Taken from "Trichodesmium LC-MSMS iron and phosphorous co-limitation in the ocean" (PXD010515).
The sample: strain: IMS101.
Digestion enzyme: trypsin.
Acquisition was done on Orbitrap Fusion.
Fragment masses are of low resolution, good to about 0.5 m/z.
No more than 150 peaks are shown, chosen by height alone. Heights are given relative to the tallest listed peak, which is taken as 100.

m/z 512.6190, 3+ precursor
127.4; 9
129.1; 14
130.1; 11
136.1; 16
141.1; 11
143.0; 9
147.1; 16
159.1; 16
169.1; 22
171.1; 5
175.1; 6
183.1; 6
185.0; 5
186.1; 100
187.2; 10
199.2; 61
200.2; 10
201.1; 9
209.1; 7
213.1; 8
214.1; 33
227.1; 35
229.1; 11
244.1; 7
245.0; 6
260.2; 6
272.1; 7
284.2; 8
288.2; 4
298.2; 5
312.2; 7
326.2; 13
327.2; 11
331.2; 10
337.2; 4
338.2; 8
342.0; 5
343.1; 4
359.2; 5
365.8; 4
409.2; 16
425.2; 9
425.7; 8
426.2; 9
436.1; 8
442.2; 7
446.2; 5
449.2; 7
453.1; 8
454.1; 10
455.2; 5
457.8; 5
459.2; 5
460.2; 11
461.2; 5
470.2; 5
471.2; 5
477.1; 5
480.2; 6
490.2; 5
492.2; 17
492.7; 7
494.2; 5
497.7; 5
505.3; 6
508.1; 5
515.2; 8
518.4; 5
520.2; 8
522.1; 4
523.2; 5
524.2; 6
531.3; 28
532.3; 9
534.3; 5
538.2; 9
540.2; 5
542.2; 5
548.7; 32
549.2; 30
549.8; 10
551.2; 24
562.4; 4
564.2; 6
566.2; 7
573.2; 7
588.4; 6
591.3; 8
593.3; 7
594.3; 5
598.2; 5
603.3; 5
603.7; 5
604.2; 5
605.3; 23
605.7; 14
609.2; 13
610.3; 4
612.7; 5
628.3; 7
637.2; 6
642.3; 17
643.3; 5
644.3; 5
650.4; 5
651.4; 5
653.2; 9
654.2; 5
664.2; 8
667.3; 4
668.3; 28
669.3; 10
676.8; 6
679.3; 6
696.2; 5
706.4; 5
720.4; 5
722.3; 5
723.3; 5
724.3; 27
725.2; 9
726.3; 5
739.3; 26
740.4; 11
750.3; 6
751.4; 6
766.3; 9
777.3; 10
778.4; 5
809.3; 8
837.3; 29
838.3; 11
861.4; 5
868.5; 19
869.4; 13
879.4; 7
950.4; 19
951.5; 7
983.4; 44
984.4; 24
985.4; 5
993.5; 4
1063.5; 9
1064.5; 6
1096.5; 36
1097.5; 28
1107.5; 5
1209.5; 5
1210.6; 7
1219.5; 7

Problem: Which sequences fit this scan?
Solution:
  NVILLDEAHAEALK 99%

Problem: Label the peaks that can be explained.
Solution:
| m/z | ion |
|---|---|
| 147.1 | y1 |
| 186.1 | a2 |
| 214.1 | b2 |
| 260.2 | y2 |
| 331.2 | y3 |
| 460.2 | y4 |
| 492.2 | y9++ |
| 531.3 | y5 |
| 532.3 | y5 isotope |
| 548.7 | y10++ |
| 603.3 | b11++ |
| 605.3 | y11++ |
| 668.3 | y6 or b6 |
| 739.3 | y7 |
| 740.4 | y7 isotope |
| 868.5 | y8 or b8 |
| 983.4 | y9 |
| 984.4 | y9 isotope |
| 1096.5 | y10 |
| 1097.5 | y10 isotope |
| 1209.5 | y11 |